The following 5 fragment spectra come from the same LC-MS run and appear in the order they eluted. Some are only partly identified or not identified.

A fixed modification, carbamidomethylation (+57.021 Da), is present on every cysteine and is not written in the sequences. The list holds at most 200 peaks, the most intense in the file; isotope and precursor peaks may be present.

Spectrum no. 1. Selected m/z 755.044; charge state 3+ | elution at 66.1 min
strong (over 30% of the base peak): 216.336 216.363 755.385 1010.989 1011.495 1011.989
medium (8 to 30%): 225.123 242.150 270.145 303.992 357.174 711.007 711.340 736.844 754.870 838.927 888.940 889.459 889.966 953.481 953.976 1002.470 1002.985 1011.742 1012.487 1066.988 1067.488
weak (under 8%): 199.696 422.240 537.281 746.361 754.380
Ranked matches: {"LQDETALRQEAENNLNTFR at M+1": 0.90}
Calculated monoisotopic mass: 2261.1036 Da; Source protein: Glial fibrillary acidic protein (gfap, Q58EE9); Species: Danio rerio; Observed mass: 2262.110 Da (M+1 peak)
Fragment ions: y4 537.281, y12(2+) 746.361, y15(2+) +TAL 888.940, y16(2+) +E 953.481, y17(2+) +D 1010.989, b2 +LQ 242.150, b3 +D 357.174, y17-17(2+) 1002.470, b2-17 225.123, y16(2+) M+1 953.976, y17(2+) M+1 1011.495, y17(2+) M+2 1011.989, y17(2+) M+3 1012.487

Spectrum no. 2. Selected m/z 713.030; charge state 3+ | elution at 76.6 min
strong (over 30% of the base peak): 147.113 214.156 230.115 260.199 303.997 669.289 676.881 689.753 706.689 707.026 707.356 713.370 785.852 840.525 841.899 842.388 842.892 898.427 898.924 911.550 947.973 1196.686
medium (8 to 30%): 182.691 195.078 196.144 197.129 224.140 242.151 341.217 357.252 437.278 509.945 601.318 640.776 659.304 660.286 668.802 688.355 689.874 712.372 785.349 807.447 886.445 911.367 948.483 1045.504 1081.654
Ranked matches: {"QLVILEEEHEDISPEDLK at M+1": 0.99}
Calculated monoisotopic mass: 2135.0634 Da; Source protein: Glia maturation factor (gmfb, Q7ZUD3); Species: Danio rerio; Observed mass: 2136.068 Da (M+1 peak)
Fragment ions: y1 +K 147.113, y2 +L 260.199, y5 +PED 601.318, y6 +S 688.355, y9 +EDI 1045.504, y13(2+) 785.349, y14(2+) +L 841.899, y15(2+) +I 898.427, y16(2+) +V 947.973, b2 +QL 242.151, b3 +V 341.217, b2-18 224.140, b4-17 437.278, b7-18 807.447, a2 214.156, precursor-18(3+) 706.689, precursor-18(3+) M+1 707.026, precursor-18(3+) M+2 707.356, y13(2+) M+1 785.852, y15(2+) M+1 898.924

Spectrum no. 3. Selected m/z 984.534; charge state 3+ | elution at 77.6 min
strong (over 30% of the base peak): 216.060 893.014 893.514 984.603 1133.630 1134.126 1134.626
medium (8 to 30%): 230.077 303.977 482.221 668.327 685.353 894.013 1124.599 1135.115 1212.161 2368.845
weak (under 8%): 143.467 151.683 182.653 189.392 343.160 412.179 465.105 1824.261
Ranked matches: {"DNLSVGVPATPDPPAPVAKPEPVVVEEVK at M+1": 0.60}
Observed mass: 2950.580 Da (M+1 peak)
Fragment ions: y10 1124.599, y17(2+) 893.014, y22(2+) 1133.630, b2 +DN 230.077, b3 +L 343.160, b7 685.353, b4-18 412.179, b7-17 668.327, internal-PATPD 482.221, y17(2+) M+1 893.514, y17(2+) M+2 894.013, y22(2+) M+1 1134.126, y22(2+) M+2 1134.626

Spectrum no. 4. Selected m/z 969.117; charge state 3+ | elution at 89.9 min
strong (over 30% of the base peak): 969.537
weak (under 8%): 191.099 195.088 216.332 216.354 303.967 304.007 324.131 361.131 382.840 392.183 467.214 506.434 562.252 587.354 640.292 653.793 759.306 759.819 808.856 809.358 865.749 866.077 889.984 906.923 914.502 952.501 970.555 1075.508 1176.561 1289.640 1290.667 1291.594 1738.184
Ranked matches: {"GHEFM(ox)WNEHLGYVLTCPSN(deam)LGTGLR": 0.55}
Observed mass: 2904.329 Da
Fragment ions: y10 1075.508, y11 +T 1176.561, y12 +L 1289.640, y22(2+) 1291.594, b2 +GH 195.088, b3 +E 324.131, b12(2+) 759.306, b13(2+) +V 808.856, b15-18(2+) 906.923, b13(2+) M+1 809.358

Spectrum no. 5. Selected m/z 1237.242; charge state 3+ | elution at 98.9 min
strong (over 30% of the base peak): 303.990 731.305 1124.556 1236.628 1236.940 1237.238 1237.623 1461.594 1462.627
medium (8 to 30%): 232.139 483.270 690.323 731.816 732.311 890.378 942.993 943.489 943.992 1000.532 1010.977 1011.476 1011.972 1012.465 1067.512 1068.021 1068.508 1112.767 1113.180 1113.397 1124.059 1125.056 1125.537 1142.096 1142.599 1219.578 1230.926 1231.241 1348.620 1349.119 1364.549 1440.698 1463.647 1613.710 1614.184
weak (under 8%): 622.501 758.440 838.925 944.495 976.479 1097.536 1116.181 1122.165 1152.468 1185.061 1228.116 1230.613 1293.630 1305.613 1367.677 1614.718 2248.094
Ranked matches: {"VFVHGDELDGYLRDFGAEILPPDFDGTGPACDGR at M+2": 0.90}
Calculated monoisotopic mass: 3706.6998 Da; Source protein: Cellular retinaldehyde-binding protein a (rlbp1a, Q6PC74); Species: Danio rerio; Observed mass: 3708.704 Da (M+2 peak)
Fragment ions: y2 +GR 232.139, y9 890.378, y11 +FD 1152.468, y13 +PD 1364.549, y14 +P 1461.594, y14(2+) 731.305, y25(2+) 1348.620, b4 483.270, b18(2+) 1010.977, b19(2+) +I 1067.512, b20(2+) +L 1124.059, b18(2+) M+1 1011.476, b18(2+) M+2 1011.972, b18(2+) M+3 1012.465, b19(2+) M+1 1068.021, b20(2+) M+1 1124.556, b20(2+) M+2 1125.056, y25(2+) M+1 1349.119

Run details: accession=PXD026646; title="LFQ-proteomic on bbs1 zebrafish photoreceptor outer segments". Sample organism: Danio rerio. Study of the role of Bbs1/BBSome in zebrafish photoreceptor outer segment protein composition. Outer segments were mechanically isolated and sucrose-gradient enriched from adult (5 month) zygotic bbs1 mutants and wild-type sibling controls (4 pooled samples each) and analysed by label-free quantitative proteomics. Experimental condition: material: photoreceptor outer segments (retina); genotype: wild type sibling; time: adult, 5 months; extract: sucrose gradient enriched outer segments. Cleavage enzyme: trypsin. Mass spectrometer: Q Exactive HF. Fragmentation method: HCD.